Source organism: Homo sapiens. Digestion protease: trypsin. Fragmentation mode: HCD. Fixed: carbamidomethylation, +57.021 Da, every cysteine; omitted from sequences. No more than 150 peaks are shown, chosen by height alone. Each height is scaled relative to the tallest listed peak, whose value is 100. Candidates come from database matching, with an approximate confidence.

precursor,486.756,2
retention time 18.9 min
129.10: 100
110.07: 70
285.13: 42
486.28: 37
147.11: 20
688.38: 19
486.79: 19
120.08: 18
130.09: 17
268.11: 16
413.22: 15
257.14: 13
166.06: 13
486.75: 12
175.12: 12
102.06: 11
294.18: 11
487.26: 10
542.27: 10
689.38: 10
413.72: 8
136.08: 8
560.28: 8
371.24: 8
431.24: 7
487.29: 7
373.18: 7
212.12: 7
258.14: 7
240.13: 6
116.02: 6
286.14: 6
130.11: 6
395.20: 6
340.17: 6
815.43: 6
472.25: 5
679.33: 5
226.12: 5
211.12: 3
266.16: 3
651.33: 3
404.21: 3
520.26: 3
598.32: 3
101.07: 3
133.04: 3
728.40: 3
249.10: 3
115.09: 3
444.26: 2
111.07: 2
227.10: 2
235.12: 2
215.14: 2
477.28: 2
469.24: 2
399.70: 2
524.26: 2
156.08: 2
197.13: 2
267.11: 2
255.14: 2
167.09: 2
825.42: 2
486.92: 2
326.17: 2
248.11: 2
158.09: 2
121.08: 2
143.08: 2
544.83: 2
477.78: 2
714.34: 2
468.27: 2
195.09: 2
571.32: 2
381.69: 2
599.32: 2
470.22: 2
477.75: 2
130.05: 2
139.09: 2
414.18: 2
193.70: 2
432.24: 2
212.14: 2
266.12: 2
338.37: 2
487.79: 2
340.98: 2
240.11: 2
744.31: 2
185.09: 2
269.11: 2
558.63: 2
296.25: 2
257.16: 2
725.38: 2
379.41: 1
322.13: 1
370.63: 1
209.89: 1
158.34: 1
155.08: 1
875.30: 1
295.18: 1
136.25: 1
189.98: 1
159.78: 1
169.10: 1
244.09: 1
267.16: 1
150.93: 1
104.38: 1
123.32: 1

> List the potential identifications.
FHKEHFK - 0.99

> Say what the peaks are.
y1 147.11 | y2 294.18 | y3 431.24 | y4 560.28 | y5 688.38 | y6^2+ 413.22 | b2 285.13 | b4 542.27 | b5 679.33 | b5^2+ 340.17 | y1-18 129.10 | y1-17 130.09 | y6-18^2+ 404.21 | b4-18 524.26 | a2 257.14 | a5 651.33 | precursor-18^2+ 477.75 | precursor^2+ 486.75 | internal KE-18 240.13 | internal EH-18 249.10 | internal KE 258.14 | internal HK 266.16 | internal EH 267.11 | internal HKE 395.20 | internal EHF 414.18 | immonium E 102.06 | immonium H 110.07 | immonium F 120.08 | immonium H isotope 111.07 | immonium F isotope 121.08 | y1-18 isotope 130.11 | b2 isotope 286.14 | y2 isotope 295.18 | y6^2+ isotope 413.72 | y3 isotope 432.24 | precursor^2+ isotope 487.26 | y5 isotope 689.38

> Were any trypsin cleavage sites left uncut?
1 in total, after K3.

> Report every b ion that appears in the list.
b2, b4 and b5.

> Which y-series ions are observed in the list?
y1, y2, y3, y4, y5 and y6.